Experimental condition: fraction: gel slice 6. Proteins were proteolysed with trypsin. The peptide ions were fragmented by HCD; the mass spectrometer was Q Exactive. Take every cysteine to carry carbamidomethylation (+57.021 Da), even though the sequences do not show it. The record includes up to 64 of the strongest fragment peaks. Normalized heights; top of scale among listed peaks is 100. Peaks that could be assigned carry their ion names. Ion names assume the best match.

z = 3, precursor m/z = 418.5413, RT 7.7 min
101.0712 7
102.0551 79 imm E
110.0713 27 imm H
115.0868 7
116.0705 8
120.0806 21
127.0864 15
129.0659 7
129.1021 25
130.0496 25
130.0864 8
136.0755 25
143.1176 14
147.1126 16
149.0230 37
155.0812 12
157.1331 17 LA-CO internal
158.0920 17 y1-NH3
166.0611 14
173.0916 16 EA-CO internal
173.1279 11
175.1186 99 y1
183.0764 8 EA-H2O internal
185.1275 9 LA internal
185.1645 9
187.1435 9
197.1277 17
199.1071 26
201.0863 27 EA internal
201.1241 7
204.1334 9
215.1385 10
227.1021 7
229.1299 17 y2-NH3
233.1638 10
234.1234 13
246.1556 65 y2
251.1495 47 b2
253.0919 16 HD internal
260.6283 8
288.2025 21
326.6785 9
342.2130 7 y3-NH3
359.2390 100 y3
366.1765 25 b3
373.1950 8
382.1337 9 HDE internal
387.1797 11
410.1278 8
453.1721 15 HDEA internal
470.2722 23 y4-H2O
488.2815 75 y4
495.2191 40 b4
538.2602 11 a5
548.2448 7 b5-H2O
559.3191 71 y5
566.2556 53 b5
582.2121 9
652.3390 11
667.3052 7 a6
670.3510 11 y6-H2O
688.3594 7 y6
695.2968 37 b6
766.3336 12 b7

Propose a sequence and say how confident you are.
IHDEAQ[+0.9840]AELAR
ID confidence: 99%
Other possibilities: none close

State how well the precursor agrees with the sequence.
The error is -2.2 ppm, given a calculated m/z of 418.5422.

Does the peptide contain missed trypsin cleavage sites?
No.

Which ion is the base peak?
The peak at m/z 359.2390 comes from y3, that is, the last 3 residues (LAR), charge 1+.

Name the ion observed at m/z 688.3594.
Ion y6 is the peak at m/z 688.3594: the last 6 residues (QAELAR), charge 1+.